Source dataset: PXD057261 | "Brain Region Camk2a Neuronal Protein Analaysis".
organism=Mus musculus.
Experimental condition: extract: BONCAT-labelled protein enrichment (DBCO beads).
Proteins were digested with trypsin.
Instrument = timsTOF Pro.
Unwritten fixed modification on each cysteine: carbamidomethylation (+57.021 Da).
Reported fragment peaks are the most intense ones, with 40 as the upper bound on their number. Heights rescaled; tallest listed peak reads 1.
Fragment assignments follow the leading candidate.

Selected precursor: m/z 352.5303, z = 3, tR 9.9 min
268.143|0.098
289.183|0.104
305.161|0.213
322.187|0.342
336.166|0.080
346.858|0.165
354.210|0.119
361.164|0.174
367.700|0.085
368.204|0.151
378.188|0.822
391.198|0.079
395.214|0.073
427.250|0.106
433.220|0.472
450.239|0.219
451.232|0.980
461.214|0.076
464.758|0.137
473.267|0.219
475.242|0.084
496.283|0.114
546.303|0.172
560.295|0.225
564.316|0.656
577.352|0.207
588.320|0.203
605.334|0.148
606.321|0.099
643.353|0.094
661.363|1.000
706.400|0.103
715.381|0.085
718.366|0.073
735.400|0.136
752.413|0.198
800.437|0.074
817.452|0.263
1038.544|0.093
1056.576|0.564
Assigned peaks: no ion series assigned
Peptide call: not identified